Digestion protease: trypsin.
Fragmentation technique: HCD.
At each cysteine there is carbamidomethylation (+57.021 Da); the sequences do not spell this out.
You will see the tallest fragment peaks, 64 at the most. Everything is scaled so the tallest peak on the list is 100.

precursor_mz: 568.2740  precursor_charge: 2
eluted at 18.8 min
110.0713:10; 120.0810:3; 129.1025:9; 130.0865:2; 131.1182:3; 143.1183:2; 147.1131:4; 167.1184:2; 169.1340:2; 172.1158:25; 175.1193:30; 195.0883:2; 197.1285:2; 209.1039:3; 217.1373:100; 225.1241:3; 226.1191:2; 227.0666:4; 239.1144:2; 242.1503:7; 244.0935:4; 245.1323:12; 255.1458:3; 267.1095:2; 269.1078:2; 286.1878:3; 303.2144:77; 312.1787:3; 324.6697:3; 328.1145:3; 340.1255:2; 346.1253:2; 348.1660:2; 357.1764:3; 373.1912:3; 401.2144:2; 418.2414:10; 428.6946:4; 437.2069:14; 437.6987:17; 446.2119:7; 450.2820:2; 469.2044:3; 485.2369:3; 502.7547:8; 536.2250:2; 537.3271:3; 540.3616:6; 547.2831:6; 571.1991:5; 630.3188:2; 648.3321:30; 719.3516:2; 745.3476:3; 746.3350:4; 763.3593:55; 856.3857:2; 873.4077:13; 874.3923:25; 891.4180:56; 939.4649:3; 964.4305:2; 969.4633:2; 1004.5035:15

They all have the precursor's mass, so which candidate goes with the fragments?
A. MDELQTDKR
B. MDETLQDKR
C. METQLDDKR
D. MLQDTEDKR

Candidate D.

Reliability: confident
Annotation: 175.1193 [y1], 217.1373 [a2], 242.1503 [internal-LQ], 244.0935 [internal-QD], 245.1323 [b2], 286.1878 [y2-NH3], 303.2144 [y2], 324.6697 [y5^2], 328.1145 [internal-DTE-H2O], 346.1253 [internal-DTE], 357.1764 [internal-LQD], 373.1912 [b3], 401.2144 [y3-NH3], 418.2414 [y3], 437.2069 [y7-H2O^2], 437.6987 [y7-NH3^2], 446.2119 [y7^2], 502.7547 [y8^2], 547.2831 [y4], 630.3188 [y5-H2O], 648.3321 [y5], 745.3476 [y6-H2O], 746.3350 [y6-NH3], 763.3593 [y6], 873.4077 [y7-H2O], 874.3923 [y7-NH3], 891.4180 [y7], 1004.5035 [y8]